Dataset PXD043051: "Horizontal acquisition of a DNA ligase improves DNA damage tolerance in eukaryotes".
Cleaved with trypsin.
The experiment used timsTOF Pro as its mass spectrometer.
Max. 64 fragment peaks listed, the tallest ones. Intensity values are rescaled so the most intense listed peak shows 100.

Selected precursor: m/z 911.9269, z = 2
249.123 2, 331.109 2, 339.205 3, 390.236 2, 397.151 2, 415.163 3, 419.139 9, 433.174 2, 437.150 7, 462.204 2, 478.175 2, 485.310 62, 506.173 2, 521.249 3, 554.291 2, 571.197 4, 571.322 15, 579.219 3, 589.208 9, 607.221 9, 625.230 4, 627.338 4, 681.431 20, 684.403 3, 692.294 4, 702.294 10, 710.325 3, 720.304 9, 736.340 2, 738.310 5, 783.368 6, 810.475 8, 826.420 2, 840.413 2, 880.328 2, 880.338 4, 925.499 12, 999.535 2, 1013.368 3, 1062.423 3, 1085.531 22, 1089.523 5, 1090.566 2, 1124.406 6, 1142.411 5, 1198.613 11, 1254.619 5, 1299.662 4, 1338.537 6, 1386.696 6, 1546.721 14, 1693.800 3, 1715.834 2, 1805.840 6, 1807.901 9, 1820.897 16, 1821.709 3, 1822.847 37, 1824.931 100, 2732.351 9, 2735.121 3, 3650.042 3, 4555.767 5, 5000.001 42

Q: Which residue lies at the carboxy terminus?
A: Lysine (K)

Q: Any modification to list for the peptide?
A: Yes, the peptide bears carbamidomethylation on C3 and carbamidomethylation on C7.

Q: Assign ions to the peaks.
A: {"y4+": 485.310, "y6+": 681.431, "y7+": 810.475, "y8+": 925.499, "y9+": 1085.531, "y10+": 1198.613, "y11+": 1299.662, "y12+": 1386.696, "y13+": 1546.721, "y14+": 1693.800, "b3+": 437.150, "b5+": 625.230, "b6+": 738.310, "b8+": 1013.368, "b9+": 1142.411, "b11+": 1338.537, "b3-H2O+": 419.139, "b4-H2O+": 506.173, "b5-H2O+": 607.221, "b6-H2O+": 720.304, "b7-H2O+": 880.328, "b9-H2O+": 1124.406, "a2+": 249.123, "precursor+": 1822.847, "PQL internal": 339.205, "C(cam)STL internal": 462.204}

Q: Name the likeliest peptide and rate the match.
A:
1) EFC(cam)STLC(cam)DEPVPQLK	99%

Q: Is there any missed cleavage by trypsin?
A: None were missed.

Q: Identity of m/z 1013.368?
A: What appears at m/z 1013.368 is b8+, namely the first 8 residues (EFCSTLCD), charge 1+.